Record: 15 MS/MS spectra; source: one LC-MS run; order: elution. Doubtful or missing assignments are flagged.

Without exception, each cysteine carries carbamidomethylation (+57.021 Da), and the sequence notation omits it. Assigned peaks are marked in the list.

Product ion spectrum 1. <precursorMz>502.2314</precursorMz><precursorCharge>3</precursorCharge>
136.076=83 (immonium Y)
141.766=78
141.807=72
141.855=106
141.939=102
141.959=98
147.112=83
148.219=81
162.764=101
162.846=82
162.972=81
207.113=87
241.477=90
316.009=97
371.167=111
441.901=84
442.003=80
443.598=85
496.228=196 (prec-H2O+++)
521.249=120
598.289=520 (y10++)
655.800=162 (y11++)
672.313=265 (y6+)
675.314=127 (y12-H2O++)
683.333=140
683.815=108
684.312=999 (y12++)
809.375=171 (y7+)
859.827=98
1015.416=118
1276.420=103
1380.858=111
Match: HGDGYR[Label:13C(6)15N(4)]HPESSSR[Label:13C(6)15N(4)]
Assignment confidence: highly likely, 90%
Other candidates: n/a
Molecular formula: C48[13C]12H89N15[15N]8O22
Protein: ATP-dependent RNA helicase DDX42 (DDX42, Q86XP3)
Position in protein: 840-852
Precursor neutral mass: 1503.672 Da

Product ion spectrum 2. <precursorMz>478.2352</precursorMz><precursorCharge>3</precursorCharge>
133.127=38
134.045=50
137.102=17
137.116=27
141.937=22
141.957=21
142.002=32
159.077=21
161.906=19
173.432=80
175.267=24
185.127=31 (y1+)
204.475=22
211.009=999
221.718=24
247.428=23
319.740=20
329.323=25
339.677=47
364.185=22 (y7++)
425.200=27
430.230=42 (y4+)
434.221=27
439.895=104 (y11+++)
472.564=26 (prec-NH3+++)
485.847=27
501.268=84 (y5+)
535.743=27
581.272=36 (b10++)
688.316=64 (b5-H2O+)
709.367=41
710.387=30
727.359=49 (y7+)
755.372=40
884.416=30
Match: DR[Label:13C(6)15N(4)]ER[Label:13C(6)15N(4)]EPEAASSR[Label:13C(6)15N(4)]
Assignment confidence: more likely than not, 75%
Other candidates: another sequence or form, less likely, 25%
Precursor neutral mass: 1431.684 Da

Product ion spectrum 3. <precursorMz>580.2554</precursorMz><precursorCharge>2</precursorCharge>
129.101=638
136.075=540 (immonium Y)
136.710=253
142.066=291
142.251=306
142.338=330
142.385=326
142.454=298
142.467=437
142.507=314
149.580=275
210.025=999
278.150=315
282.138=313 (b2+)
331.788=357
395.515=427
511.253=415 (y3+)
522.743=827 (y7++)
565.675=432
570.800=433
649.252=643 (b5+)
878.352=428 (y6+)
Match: DR[Label:13C(6)15N(4)]HDDYYR[Label:13C(6)15N(4)]
Assignment confidence: less likely, 25%
Other candidates: another sequence or form, more likely than not, 75%
Precursor neutral mass: 1158.496 Da

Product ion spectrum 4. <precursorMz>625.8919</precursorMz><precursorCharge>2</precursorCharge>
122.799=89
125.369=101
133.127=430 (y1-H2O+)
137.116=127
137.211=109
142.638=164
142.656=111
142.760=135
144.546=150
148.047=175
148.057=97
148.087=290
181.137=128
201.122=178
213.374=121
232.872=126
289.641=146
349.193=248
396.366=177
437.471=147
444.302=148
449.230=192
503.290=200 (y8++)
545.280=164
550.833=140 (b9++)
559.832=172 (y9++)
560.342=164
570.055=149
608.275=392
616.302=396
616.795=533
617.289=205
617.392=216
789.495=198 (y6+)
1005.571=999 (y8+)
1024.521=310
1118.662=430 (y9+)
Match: K[Label:2H(4)]LSELER[Label:13C(6)]PHK[Label:2H(4)]
Assignment confidence: more likely than not, 75%
Other candidates: another sequence or form, less likely, 25%
Precursor neutral mass: 1249.769 Da

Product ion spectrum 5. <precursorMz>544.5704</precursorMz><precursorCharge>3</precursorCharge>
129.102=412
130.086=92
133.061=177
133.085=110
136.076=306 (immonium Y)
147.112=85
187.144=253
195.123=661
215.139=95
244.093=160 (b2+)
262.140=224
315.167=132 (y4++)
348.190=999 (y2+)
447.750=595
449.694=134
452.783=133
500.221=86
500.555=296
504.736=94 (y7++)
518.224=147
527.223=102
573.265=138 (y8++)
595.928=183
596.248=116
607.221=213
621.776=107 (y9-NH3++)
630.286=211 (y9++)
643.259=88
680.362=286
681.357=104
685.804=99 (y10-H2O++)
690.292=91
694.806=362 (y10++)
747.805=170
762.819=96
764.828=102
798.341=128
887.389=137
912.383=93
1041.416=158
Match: DQENHYTDR[Label:13C(6)15N(4)]DYR[Label:13C(6)15N(4)]
Assignment confidence: almost certain, 99%
Other candidates: n/a
Molecular formula: C54[13C]12H94N14[15N]8O26
Protein: Nuclear speckle splicing regulatory protein 1 (NSRP1, Q9H0G5)
Position in protein: 327-338
Precursor neutral mass: 1630.689 Da

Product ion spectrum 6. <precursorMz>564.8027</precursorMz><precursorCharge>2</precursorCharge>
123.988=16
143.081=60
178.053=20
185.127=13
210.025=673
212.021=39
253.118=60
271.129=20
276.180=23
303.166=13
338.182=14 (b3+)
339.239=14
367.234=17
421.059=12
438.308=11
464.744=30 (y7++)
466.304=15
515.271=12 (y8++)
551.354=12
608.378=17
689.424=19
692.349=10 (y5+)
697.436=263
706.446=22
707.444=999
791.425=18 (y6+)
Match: VTHVEPWEK[Label:2H(4)]
Assignment confidence: more likely than not, 75%
Other candidates: another sequence or form, less likely, 25%
Precursor neutral mass: 1127.591 Da

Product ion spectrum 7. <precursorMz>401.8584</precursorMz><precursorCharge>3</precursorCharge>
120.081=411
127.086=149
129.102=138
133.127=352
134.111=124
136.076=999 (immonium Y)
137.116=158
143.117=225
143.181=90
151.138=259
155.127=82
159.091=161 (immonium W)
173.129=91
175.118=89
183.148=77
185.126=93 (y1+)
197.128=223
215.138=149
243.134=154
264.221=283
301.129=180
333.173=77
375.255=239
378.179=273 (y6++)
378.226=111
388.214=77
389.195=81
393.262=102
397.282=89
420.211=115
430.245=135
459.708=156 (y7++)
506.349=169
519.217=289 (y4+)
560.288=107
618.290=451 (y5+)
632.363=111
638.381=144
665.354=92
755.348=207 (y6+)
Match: VWYHVCSSR[Label:13C(6)15N(4)]
Assignment confidence: almost certain, 99%
Other candidates: n/a
Molecular formula: C47[13C]6H76N12[15N]4O14S
Protein: ATP-dependent RNA helicase DDX1 (DDX1, Q92499)
Position in protein: 626-634
Precursor neutral mass: 1202.553 Da

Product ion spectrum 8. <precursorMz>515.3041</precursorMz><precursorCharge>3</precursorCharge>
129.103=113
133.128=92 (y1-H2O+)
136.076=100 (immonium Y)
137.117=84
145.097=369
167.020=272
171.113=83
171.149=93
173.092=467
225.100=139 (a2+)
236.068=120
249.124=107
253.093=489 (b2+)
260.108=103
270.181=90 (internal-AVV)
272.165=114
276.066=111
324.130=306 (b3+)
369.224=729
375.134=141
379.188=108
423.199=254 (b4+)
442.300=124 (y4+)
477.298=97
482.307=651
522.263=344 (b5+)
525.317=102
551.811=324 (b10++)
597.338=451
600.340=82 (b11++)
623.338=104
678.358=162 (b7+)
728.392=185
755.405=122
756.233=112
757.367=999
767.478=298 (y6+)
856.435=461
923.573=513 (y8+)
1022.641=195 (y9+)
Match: DHAVVVGVYR[Label:13C(6)]PPPK[Label:2H(4)]
Assignment confidence: almost certain, 99%
Other candidates: n/a
Molecular formula: C65[13C]6H108[2H]4N20O18
Protein: rRNA 2'-O-methyltransferase fibrillarin (FBL, P22087)
Position in protein: 305-318
Precursor neutral mass: 1542.890 Da

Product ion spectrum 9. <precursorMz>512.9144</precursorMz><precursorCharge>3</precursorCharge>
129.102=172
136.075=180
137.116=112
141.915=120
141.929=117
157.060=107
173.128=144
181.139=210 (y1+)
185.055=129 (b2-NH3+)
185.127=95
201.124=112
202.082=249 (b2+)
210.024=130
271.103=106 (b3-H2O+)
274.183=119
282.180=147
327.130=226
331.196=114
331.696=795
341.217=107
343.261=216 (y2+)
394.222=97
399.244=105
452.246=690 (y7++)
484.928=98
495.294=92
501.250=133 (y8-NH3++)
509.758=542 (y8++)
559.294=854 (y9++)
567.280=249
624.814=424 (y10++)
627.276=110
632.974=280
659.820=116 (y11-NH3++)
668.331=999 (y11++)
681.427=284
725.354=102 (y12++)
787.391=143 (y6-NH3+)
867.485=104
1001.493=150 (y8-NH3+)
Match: SNSMVDVCSVDR[Label:13C(6)]R[Label:13C(6)]
Assignment confidence: almost certain, 99%
Other candidates: n/a
Molecular formula: C46[13C]12H101N21O23S2
Protein: Guanine nucleotide-binding protein-like 3-like protein (GNL3L, Q9NVN8)
Position in protein: 511-523
Precursor neutral mass: 1535.721 Da

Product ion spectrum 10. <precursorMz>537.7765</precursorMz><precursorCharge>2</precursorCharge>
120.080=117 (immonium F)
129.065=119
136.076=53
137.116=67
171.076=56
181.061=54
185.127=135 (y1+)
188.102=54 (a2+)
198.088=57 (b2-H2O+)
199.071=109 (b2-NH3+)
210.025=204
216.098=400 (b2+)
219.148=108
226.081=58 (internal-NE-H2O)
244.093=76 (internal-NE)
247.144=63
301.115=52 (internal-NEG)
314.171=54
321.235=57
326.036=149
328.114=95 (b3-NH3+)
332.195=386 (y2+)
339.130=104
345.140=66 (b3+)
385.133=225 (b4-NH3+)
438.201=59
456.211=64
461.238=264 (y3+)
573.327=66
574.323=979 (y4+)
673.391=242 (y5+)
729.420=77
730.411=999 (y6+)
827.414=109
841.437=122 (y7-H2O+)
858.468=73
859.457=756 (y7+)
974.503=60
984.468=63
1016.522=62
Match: TNEGVIEFR[Label:13C(6)15N(4)]
Assignment confidence: almost certain, 99%
Other candidates: n/a
Molecular formula: C40[13C]6H73N9[15N]4O16
Protein: Serine/arginine-rich splicing factor 6 (SRSF6, Q13247)
Position in protein: 146-154
Precursor neutral mass: 1073.538 Da

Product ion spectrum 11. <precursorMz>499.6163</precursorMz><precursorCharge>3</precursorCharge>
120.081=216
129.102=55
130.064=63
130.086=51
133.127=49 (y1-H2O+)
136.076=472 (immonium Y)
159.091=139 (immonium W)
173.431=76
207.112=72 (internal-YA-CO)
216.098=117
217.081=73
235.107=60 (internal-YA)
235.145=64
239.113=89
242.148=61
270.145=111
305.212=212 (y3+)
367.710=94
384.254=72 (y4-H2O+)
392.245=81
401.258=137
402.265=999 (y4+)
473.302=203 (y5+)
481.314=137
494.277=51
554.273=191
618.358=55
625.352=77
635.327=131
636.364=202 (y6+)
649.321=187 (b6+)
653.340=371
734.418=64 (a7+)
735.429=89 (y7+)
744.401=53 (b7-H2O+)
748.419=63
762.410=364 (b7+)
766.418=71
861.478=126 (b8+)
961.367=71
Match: SGK[Label:2H(4)]WEGLVYAPPGK[Label:2H(4)]
Assignment confidence: highly likely, 90%
Other candidates: n/a
Molecular formula: C70H97[2H]8N17O19
Protein: Thyroid hormone receptor-associated protein 3 (THRAP3, Q9Y2W1)
Position in protein: 468-481
Precursor neutral mass: 1495.827 Da

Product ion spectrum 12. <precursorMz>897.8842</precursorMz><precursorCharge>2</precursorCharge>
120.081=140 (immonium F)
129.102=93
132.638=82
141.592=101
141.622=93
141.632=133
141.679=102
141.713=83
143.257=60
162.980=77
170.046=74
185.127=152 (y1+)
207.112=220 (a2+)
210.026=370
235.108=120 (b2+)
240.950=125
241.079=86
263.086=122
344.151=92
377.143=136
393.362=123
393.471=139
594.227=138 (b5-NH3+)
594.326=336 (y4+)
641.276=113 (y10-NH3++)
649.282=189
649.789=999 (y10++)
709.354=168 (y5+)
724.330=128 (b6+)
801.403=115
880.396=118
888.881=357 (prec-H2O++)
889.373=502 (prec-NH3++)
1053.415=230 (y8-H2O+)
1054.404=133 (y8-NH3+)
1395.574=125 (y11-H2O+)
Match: SFFDNISCDDNR[Label:13C(6)15N(4)]ER[Label:13C(6)15N(4)]
Assignment confidence: highly likely, 85%
Other candidates: another sequence or form, less likely, 15%
Molecular formula: C60[13C]12H107N15[15N]8O28S
Protein: Protein LSM14 homolog A (LSM14A, Q8ND56)
Position in protein: 368-381
Precursor neutral mass: 1793.754 Da

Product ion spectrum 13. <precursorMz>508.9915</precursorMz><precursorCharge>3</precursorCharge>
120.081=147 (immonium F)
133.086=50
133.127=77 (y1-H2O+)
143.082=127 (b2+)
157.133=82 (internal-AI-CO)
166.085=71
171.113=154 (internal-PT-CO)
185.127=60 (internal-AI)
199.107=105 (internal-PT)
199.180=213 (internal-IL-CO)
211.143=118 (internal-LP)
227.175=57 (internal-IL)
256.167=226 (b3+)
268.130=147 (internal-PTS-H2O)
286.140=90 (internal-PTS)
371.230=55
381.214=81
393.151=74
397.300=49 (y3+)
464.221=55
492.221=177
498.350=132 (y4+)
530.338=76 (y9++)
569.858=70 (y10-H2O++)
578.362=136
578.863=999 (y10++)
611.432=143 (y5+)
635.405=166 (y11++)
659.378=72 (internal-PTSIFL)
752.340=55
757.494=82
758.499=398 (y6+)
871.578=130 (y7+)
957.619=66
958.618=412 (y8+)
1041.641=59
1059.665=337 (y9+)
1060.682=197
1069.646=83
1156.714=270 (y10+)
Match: AAILPTSIFLTNK[Label:2H(4)]K[Label:2H(4)]
Assignment confidence: almost certain, 99%
Other candidates: n/a
Molecular formula: C71H113[2H]8N17O19
Protein: Protein arginine N-methyltransferase 5 (PRMT5, O14744)
Position in protein: 228-241
Precursor neutral mass: 1523.953 Da

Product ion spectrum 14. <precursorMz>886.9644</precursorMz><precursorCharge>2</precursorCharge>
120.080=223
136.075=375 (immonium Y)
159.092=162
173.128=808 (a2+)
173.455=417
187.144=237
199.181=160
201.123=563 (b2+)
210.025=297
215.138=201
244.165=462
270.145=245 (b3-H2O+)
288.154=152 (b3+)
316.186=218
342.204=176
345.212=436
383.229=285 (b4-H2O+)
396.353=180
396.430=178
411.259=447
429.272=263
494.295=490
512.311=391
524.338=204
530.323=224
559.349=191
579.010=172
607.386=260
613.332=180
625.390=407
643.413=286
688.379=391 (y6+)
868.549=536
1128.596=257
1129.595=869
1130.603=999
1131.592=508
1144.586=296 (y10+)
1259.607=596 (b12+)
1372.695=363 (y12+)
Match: TVSLLDENNVSSYLSK[Label:2H(4)]
Assignment confidence: highly likely, 90%
Other candidates: n/a
Molecular formula: C76H121[2H]4N19O29
Protein: DNA-dependent protein kinase catalytic subunit (PRKDC, P78527)
Position in protein: 3303-3318
Precursor neutral mass: 1771.914 Da

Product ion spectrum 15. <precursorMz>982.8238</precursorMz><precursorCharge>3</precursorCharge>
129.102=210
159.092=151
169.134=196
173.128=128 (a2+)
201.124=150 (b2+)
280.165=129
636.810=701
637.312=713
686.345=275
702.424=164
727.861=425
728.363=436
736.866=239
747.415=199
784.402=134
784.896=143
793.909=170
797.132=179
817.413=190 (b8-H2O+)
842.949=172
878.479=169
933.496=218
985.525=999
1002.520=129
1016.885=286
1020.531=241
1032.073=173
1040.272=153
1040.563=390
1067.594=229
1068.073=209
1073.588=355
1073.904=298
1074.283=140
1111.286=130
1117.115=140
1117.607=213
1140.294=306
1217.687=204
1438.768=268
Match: VTGVTN[Deamidated]YVM[Oxidation]QYVTVPLRKCTSDELR
Assignment confidence: less likely, 25%
Other candidates: VTGVTNYVM[Oxidation]Q[Deamidated]YVTVPLRKCTSDELR, less likely, 5%; KPYECNQCGKAFLHLNYLRIHER, less likely, 5%; another sequence or form, more likely than not, 65%
Precursor neutral mass: 2945.450 Da

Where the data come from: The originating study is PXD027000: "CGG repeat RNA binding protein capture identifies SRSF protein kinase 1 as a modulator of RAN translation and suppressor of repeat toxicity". The sample derives from Homo sapiens. The study captures proteins bound to CGG repeat RNA inside cells to find regulators of repeat-associated non-AUG (RAN) translation in FXTAS. HEK293T cells were SILAC-labelled, with light cells expressing a PP7-tagged AUG-nLuc control RNA, medium cells a CGG100 repeat RNA and heavy cells a GGGGCC70 repeat RNA. Tagged RNAs were pulled down via FLAG-tagged PP7 coat protein under basal conditions or after thapsigargin-induced stress, in two independent experiments. The sample: strain: HEK293T; material: cells; extract: FLAG pull-down of PP7-tagged RNA. Cleavage enzyme: trypsin. MS2 spectra: HCD, acquired on Orbitrap Fusion.